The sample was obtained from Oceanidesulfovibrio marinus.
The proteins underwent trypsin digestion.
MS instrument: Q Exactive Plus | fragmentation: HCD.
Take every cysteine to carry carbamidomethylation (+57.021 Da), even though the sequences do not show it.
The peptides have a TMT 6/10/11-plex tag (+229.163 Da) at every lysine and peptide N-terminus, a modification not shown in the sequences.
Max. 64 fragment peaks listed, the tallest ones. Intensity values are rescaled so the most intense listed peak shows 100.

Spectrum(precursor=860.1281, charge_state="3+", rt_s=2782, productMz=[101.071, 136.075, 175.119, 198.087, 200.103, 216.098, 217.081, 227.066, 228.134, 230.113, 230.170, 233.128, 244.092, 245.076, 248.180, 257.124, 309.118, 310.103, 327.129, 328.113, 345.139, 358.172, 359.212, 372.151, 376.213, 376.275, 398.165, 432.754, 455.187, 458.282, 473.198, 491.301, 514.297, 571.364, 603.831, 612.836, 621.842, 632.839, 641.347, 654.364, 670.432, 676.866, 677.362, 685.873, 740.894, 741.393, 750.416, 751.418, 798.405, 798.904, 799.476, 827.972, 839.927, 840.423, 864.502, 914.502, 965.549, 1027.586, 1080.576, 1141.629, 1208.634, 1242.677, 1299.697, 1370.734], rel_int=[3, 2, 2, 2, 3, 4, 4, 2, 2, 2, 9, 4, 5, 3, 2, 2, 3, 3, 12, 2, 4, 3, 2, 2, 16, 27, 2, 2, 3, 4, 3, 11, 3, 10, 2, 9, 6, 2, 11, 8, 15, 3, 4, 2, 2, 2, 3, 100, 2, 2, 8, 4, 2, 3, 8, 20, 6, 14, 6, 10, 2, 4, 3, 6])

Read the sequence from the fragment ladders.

For precursor m/z 860.1281 and charge 3+: neutral mass 2577.362 Da.

y-ion ladder, read starting at the C-terminus, from H2O plus a proton (19.018):
y1 376.275: +357.257 = K(+229.16)
y2 491.301: +115.026 = D
y3 654.364: +163.063 = Y
y4 751.418: +97.054 = P
y5 864.502: +113.084 = L/I
y6 965.549: +101.047 = T
y7 1080.576: +115.027 = D
y8 1208.634: +128.058 = Q
Gap between the last y ion and the whole peptide (MH+): 1369.74 = an unresolved gap

For the b series, read from the N-terminus and start from a proton (1.007):
b1 359.212: +358.205 = E with the terminal +229.16
b2 458.282: +99.070 = V
b3 571.364: +113.082 = L/I
b4 670.432: +99.068 = V
b5 799.476: +129.044 = E
b6 914.502: +115.026 = D
b7 1027.586: +113.084 = L/I
b8 1141.629: +114.043 = N
b9 1242.677: +101.048 = T
b10 1299.697: +57.020 = G
b11 1370.734: +71.037 = A

The matched peptide is EVLVEDLNTGAQDTLPYDK, calculated mass 2577.358 Da. Caveat: nothing in these steps tells L from I.

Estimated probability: 99%
Matched peaks: immonium Q = 101.071, immonium Y = 136.075, internal-NT-H2O = 198.087, internal-AQ = 200.103, internal-NT = 216.098, internal-DT = 217.081, internal-ED-H2O = 227.066, internal-LN = 228.134, internal-TGA = 230.113, cleaved tag = 230.170, internal-QD = 244.092, internal-ED = 245.076, internal-GAQ = 257.124, internal-QDT-H2O = 327.129, internal-QDT = 345.139, internal-TGAQ = 358.172, b1 = 359.212, internal-GAQD = 372.151, y4^2 = 376.213, y1 = 376.275, y5^2 = 432.754, b2 = 458.282, y2 = 491.301, b3 = 571.364, y3 = 654.364, b4 = 670.432, y4 = 751.418, b5 = 799.476, y5 = 864.502, b6 = 914.502, y6 = 965.549, b7 = 1027.586, y7 = 1080.576, b8 = 1141.629, y8 = 1208.634, b9 = 1242.677, b10 = 1299.697, b11 = 1370.734